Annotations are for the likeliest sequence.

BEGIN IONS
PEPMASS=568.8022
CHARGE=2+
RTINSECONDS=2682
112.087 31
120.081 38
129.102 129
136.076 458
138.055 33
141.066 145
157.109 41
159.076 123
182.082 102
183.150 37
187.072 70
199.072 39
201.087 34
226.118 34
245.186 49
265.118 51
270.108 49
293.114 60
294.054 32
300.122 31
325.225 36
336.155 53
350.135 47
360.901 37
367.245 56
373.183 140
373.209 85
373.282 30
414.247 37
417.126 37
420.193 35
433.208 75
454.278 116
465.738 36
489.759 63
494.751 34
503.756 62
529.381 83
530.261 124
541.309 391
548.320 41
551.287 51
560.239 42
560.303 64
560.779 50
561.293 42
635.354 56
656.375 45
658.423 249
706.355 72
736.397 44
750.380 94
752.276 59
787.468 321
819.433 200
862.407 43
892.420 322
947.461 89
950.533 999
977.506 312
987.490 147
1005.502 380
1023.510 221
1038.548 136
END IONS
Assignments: {"y2 +LI": 245.186, "y3 +K": 373.282, "y4 +R": 529.381, "y5 +E": 658.423, "y6 +E": 787.468, "y7 +Y": 950.533, "b2 +GE": 187.072, "b3 +Y": 350.135, "b7": 892.420, "b8 +L": 1005.502, "b8-H2O": 987.490, "a2": 159.076, "a8": 977.506, "internal EY-CO": 265.118, "internal EY": 293.114, "internal ERK": 414.247, "imm. R-NH3": 112.087, "imm. Y": 136.076}
Call: GEYEERKLI
Assignment confidence: confident
Mods: none; Precursor mass error: +2.2 ppm; Cleavages seen: 7 of 8; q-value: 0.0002; Protein: Smoothelin (SMTN, P53814); Position in protein: 103-111; Species: Homo sapiens

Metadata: The sample was prepared from Homo sapiens. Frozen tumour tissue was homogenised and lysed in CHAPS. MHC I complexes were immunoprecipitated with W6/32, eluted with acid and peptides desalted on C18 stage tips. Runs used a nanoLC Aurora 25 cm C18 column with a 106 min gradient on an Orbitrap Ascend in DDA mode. The sample: material: primary tumor tissue (large intestine); clinical group: mucinous adenocarcinoma; extract: HLA class I peptides (W6/32 immunoprecipitation). The peptides under study were measured in the absence of a protease digestion step. Recorded on Orbitrap Ascend.